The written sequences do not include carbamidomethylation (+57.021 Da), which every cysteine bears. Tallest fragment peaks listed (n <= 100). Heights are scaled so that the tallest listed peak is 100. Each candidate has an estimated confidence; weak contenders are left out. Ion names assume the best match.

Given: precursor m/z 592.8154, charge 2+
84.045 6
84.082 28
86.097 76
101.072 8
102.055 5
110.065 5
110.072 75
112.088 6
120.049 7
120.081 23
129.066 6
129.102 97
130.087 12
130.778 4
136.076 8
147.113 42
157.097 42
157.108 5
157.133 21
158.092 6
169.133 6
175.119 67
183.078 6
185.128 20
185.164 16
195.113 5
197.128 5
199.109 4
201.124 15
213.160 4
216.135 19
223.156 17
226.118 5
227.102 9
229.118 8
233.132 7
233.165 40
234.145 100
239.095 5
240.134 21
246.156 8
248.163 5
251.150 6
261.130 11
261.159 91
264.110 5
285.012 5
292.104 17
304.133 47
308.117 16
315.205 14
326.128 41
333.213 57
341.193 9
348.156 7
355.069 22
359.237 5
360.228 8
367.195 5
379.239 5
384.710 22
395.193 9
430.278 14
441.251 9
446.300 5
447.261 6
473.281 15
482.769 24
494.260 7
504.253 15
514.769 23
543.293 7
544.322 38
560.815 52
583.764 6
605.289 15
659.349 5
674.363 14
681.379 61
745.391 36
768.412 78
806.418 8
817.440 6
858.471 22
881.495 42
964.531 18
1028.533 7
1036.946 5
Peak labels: 86.10 [imm. L/I] | 110.07 [imm. H] | 112.09 [imm. R-NH3] | 129.10 [a2] | 157.10 [b2] | 157.11 [y1-H2O] | 157.13 [internal IA-CO] | 158.09 [y1-NH3] | 175.12 [y1] | 185.13 [internal IA] | 201.12 [internal LS] | 240.13 [b3-CH4SO] | 246.16 [y2] | 304.13 [b3] | 341.19 [y6 2+] | 348.16 [internal M(+15.99)LS] | 359.24 [y3] | 384.71 [y7 2+] | 441.25 [y8 2+] | 473.28 [y4] | 482.77 [y9-CH4SO 2+] | 504.25 [b5] | 514.77 [y9 2+] | 544.32 [y5] | 560.82 [precursor-CH4SO 2+] | 681.38 [y6] | 768.41 [y7] | 881.50 [y8] | 964.53 [y9-CH4SO] | 1028.53 [y9]
Putative IDs:
1. GVM(+15.99)LSHANIAR - high, 99%
Mods: oxidation on M3 | Formula: C49H85N17O15S | Monoisotopic mass: 1183.6132 Da | Mass error: +2.6 ppm | Explained intensity: 51% | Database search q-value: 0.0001 | Protein: Long-chain-fatty-acid--CoA ligase (MXAN_2536, Q1D9B8) | Position in protein: 186-196 | Protein's organism: Myxococcus xanthus | Observed mass: 1183.616 Da

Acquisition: This one is from Myxococcus xanthus DK 1622. Sample conditions: strain: DK1622 derivative. The sample was digested using trypsin. The data come from Q Exactive.